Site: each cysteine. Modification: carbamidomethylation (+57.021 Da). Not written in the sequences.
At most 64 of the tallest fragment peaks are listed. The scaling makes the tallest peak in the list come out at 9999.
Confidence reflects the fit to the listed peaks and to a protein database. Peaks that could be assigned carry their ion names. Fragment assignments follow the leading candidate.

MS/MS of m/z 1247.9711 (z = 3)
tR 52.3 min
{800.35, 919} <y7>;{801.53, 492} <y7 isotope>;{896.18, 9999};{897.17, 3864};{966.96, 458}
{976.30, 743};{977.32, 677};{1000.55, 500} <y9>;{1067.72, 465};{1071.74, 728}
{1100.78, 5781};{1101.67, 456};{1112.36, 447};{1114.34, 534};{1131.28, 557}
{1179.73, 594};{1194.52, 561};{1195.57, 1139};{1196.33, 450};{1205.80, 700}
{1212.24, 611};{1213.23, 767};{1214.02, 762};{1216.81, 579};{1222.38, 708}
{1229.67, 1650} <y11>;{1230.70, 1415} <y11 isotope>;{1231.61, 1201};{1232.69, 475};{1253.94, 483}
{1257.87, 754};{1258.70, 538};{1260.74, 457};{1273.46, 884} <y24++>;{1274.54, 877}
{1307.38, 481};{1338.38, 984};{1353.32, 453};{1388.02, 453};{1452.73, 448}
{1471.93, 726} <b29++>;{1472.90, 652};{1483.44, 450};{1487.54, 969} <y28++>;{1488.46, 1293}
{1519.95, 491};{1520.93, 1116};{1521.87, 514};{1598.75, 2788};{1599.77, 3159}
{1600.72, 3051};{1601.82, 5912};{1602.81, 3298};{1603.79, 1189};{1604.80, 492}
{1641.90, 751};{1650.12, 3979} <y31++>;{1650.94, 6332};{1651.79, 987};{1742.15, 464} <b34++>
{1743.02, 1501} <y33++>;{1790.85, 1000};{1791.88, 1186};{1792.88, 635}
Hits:
  GLSSVPEVAEVEPTTKADQGLDFAATKAEPSQLDIK (fairly high)
Modifications: none
Chemical formula: C163H265N41O59
Matched intensity: 15%
Order not fixed by the main ion series: G1-S3, S4-V5, P6-V8, A9-E12, P13-A25, T26-K27, A28-E29, P30-D34, I35-K36

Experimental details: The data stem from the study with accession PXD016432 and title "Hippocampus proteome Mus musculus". In terms of species, the sample is from Mus musculus. enzyme=trypsin. The spectra come from Orbitrap Fusion ETD, and fragmentation was by CID. Fragments were measured at unit resolution, so match them within 0.5 m/z.